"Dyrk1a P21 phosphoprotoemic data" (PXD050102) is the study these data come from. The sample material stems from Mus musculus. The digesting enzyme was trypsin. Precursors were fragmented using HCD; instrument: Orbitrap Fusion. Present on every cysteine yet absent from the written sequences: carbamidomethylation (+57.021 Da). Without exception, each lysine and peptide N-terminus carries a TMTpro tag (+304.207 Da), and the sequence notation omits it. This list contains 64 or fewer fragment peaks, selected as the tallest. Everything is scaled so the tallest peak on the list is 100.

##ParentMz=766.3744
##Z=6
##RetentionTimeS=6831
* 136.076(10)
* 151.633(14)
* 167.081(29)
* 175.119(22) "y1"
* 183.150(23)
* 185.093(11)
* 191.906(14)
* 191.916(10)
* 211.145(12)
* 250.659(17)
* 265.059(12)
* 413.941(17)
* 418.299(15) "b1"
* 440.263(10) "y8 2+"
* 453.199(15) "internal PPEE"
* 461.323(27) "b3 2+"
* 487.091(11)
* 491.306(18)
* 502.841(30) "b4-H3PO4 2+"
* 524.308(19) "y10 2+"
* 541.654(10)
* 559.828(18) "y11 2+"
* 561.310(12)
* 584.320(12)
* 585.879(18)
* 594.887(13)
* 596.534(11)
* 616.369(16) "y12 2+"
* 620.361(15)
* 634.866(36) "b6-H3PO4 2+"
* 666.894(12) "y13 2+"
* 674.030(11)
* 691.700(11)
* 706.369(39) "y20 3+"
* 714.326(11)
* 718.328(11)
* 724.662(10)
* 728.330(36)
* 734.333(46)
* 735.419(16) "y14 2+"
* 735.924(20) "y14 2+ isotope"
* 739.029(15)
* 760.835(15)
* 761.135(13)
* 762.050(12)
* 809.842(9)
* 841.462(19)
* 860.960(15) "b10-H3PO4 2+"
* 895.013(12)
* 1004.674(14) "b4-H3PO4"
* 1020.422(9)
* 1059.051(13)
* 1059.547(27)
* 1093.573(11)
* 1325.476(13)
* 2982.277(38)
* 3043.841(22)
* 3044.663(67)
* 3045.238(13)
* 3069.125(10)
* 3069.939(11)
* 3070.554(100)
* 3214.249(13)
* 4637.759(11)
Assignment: IAKT[Phospho]PS[Phospho]PPEEPSPLPS[Phospho]PTAS[Phospho]PNHTLAPASPAPVRPR [uncertain, 40%] or IAKT[Phospho]PS[Phospho]PPEEPS[Phospho]PLPSPTAS[Phospho]PNHTLAPASPAPVRPR [outside chance, 20%] or IAKT[Phospho]PS[Phospho]PPEEPS[Phospho]PLPS[Phospho]PTASPNHTLAPASPAPVRPR [outside chance, 15%] or IAKT[Phospho]PS[Phospho]PPEEPSPLPS[Phospho]PT[Phospho]ASPNHTLAPASPAPVRPR [outside chance, 5%]
These differ only in where the modification sits.
Neutral mass: 4592.203 Da